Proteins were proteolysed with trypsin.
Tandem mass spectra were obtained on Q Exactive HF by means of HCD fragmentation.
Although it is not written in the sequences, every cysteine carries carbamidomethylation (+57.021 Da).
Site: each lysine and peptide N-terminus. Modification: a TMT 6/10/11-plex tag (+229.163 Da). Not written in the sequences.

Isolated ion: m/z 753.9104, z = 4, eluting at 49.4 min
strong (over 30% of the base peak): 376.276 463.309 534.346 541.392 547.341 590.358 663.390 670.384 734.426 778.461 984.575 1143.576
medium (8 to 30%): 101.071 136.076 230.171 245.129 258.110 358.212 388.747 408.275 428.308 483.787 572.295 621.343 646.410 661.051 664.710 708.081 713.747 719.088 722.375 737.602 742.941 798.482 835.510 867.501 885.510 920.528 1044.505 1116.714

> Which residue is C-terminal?
K, that is, lysine.

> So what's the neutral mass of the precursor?
3011.612 Da, the result of (m/z minus 1.00728) times 4.

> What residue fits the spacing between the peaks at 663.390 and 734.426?
With a residue mass of 71.037, alanine (A) matches the gap of 71.036.

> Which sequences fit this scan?
VVLPCSVQEYQVGQLYSVAEASK
Certainty: confident, 99%

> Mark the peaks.
541.392 [b3], 463.309 [y2], 534.346 [y3], 734.426 [y5], 376.276 [y1], 663.390 [y4], 984.575 [b7], 136.076 [Imm-Y], 885.510 [b6], 230.171 [whole tag], 867.501 [b6-H2O], 920.528 [y7], 258.110 [internal QE], 798.482 [b5], 101.071 [Imm-Q], 428.308 [b2]

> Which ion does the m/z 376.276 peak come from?
Ion y1 is the peak at m/z 376.276: the last residue (K), charge 1+.

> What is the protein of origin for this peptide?
Phosphatidylinositol transfer protein beta isoform (Pitpnb, P53812), residues 9 to 31.

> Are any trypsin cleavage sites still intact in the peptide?
None present.